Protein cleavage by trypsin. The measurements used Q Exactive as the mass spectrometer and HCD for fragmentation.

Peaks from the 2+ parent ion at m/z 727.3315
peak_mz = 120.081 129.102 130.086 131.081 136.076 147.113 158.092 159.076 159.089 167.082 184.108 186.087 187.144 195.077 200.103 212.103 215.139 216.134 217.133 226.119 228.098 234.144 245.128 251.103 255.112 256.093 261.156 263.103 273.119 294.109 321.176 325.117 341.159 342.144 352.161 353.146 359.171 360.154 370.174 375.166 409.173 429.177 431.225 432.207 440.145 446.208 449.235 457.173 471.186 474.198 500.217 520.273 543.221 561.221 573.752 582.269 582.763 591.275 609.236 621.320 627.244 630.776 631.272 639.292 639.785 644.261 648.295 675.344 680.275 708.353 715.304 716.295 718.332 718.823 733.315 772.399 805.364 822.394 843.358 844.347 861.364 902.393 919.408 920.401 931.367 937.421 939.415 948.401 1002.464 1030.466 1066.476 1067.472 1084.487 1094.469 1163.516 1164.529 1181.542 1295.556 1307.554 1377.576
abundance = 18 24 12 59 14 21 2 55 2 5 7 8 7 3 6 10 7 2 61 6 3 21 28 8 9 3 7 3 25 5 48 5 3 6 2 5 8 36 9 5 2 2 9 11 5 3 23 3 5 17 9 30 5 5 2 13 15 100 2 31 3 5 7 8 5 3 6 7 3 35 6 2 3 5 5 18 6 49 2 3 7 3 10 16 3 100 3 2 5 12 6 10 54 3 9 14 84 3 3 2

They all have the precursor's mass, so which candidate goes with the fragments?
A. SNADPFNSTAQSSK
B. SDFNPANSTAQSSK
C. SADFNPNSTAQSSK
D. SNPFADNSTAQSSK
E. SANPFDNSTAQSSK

Option E. Matched b and y ions by option: 12 for A, 10 for B, 11 for C, 11 for D and 17 for E.

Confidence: 99%
Interpreted peaks: 120.081 = F immonium; 129.102 = y1-H2O; 130.086 = y1-NH3; 131.081 = a2; 147.113 = y1; 158.092 = internal AN-CO; 159.076 = b2; 184.108 = internal NP-CO; 186.087 = internal AN; 200.103 = internal AQ; 212.103 = internal NP; 216.134 = y2-H2O; 234.144 = y2; 245.128 = a3; 255.112 = b3-H2O; 256.093 = b3-NH3; 263.103 = internal FD; 273.119 = b3; 321.176 = y3; 352.161 = b4-H2O; 353.146 = b4-NH3; 359.171 = internal NPF; 360.154 = internal PFD; 370.174 = b4; 431.225 = y4-H2O; 432.207 = y4-NH3; 449.235 = y4; 474.198 = internal NPFD; 500.217 = b5-NH3; 520.273 = y5; 582.269 = y11-H2O²⁺; 582.763 = y11-NH3²⁺; 591.275 = y11²⁺; 621.320 = y6; 639.292 = y12-H2O²⁺; 639.785 = y12-NH3²⁺; 648.295 = y12²⁺; 708.353 = y7; 718.332 = precursor-H2O²⁺; 718.823 = precursor-NH3²⁺; 805.364 = y8-NH3; 822.394 = y8; 919.408 = y9-H2O; 920.401 = y9-NH3; 937.421 = y9; 1066.476 = y10-H2O; 1067.472 = y10-NH3; 1084.487 = y10; 1181.542 = y11; 1307.554 = b13